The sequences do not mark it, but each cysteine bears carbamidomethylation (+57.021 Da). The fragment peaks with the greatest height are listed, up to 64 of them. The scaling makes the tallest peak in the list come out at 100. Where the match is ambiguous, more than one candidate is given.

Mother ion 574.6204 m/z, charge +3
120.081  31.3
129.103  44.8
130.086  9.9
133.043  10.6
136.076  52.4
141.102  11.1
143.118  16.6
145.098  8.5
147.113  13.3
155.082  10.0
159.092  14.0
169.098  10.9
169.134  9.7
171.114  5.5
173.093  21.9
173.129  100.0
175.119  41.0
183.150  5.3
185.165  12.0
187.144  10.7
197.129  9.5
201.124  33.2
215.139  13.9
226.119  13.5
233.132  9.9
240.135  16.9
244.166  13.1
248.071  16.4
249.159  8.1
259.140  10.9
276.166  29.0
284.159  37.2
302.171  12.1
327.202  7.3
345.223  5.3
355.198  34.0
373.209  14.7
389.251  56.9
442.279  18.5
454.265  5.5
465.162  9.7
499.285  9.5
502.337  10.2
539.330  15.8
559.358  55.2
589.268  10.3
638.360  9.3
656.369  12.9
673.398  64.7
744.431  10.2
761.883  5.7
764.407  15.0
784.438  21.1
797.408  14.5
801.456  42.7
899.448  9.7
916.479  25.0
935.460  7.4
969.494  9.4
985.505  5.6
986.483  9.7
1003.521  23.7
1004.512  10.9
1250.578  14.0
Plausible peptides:
- SLTAVSCSDGANGLITR - almost certain
Chemical formula: C69H120N22O27S; Calculated mass: 1720.8414 Da; Precursor error: -1.2 ppm; Matched intensity: 65%; Protein match: SnodProt1 (BJF96_g8681, A0A2J8F2T3); Order not shown by the fragments: S1-L2, S6-C7
Peak annotations: 133.043 C(cam) immonium, 143.118 internal AV-28, 145.098 internal TA-28, 155.082 internal TA-18, 171.114 internal AV, 173.093 internal TA, 173.129 a2, 175.119 y1, 187.144 internal LT-28, 197.129 internal LT-18, 201.124 b2, 215.139 internal LT, 248.071 internal SC, 259.140 y2-17, 276.166 y2, 284.159 b3-18, 302.171 b3, 355.198 b4-18, 373.209 b4, 389.251 y3, 454.265 b5-18, 502.337 y4, 559.358 y5, 656.369 y6-17, 673.398 y6, 744.431 y7, 784.438 y8-17, 801.456 y8, 899.448 y9-17, 916.479 y9, 985.505 y10-18, 986.483 y10-17, 1003.521 y10, 1250.578 y12

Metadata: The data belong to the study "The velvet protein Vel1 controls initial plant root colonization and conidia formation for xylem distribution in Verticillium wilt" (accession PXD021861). The sample derives from Verticillium dahliae JR2. Recorded for this sample: strain: JR2; material: mycelium; medium: potato dextrose medium; time: 72 h growth; extract: GFP-Trap affinity pull-down. The proteins underwent trypsin digestion. Measurements were performed with Q Exactive HF as the instrument. These are deconvoluted peaks, so an ion of higher charge, the precursor included, can appear at its 1+ m/z.